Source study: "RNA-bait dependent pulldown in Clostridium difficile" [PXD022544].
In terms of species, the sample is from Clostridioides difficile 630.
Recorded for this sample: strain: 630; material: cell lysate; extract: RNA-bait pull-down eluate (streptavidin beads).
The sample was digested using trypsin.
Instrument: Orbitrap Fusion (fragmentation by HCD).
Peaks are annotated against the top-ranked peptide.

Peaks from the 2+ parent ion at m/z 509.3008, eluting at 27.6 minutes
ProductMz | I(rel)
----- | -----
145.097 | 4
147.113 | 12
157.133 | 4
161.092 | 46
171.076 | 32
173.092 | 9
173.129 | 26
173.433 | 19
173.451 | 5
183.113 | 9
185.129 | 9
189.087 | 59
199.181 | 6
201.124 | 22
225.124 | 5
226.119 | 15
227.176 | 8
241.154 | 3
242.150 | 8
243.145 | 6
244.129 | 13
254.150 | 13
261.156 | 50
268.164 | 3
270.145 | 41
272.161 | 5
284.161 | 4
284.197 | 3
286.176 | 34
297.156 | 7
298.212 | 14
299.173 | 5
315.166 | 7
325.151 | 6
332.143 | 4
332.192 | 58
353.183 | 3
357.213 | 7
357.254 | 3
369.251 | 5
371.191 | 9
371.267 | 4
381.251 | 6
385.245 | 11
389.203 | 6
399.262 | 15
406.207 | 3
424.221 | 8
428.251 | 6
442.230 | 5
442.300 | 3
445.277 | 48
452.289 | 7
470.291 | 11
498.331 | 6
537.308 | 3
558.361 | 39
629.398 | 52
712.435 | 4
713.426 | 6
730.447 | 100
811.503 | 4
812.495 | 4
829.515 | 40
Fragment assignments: y1 +K 147.113, y2 +N 261.156, y3 +A 332.192, y4 +L 445.277, y5 +L 558.361, y6 +A 629.398, y7 +T 730.447, y8 +V 829.515, b2 +ST 189.087, b4 +VT 389.203, y2-H2O 243.145, y2-NH3 244.129, y3-NH3 315.166, y4-NH3 428.251, y7-H2O 712.435, y7-NH3 713.426, y7-NH3^2+ 357.213, y8-H2O 811.503, y8-NH3 812.495, b2-H2O 171.076, b3-H2O 270.145, b4-H2O 371.191, b5-H2O 442.230, a2 161.092, internal TA-CO 145.097, internal AL-CO 157.133, internal TA 173.092, internal TV-CO 173.129, internal TV-H2O 183.113, internal AL 185.129, internal LL-CO 199.181, internal TV 201.124, internal LL 227.176, internal VTA-H2O 254.150, internal TAL-H2O 268.164, internal VTA 272.161, internal TAL 286.176, internal ALL 298.212, internal LAN 299.173, internal ALLA 369.251, internal VTAL 385.245, internal TALL 399.262
Peptide call: STVTALLANK
P(correct): 99%
Alternative assignments: none in contention
Mods: none
Molecular formula: C44H80N12O15
Precursor mass error: +0.4 ppm
Cleavages seen: 8 of 9
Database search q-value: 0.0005
Protein match: Iron-sulfur cluster carrier protein (CD630_17300, Q186T9)
Position in protein: 45-54
Taxon: Clostridioides difficile